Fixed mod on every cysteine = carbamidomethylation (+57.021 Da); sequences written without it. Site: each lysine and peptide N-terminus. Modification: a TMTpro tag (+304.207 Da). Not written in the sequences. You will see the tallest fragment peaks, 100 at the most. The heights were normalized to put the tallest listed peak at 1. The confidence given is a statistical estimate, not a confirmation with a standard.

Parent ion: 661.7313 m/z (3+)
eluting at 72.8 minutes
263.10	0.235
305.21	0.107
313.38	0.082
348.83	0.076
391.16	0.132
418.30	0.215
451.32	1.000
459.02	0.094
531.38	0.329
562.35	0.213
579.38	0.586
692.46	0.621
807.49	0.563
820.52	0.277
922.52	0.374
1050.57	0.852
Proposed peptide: LLEFDQLQLQK
Reliability: high
Other candidates: none found
Formula: C79[13C]14H153N17[15N]4O25; Error: +1.2 ppm; Explained intensity: 96%; Protein's organism: Homo sapiens
Ions assigned:
internal-FD 263.10
cleaved tag 305.21
internal-FDQ 391.16
b1 418.30
y1 451.32
b2 531.38
y2-NH3 562.35
y2 579.38
y3 692.46
b4 807.49
y4 820.52
b5 922.52
b6 1050.57

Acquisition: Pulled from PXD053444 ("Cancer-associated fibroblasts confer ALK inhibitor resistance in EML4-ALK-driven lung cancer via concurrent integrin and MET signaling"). Material from Homo sapiens was analysed. Recorded for this sample: run type: fraction series; extract: whole proteome (no phospho-enrichment); tmt channels: vehicle (DMSO) or ALK inhibitor (AL1), monoculture or coculture with fibroblasts, 4 replicates each; fraction: 21. Digestion enzyme: trypsin. Instrument = Q Exactive.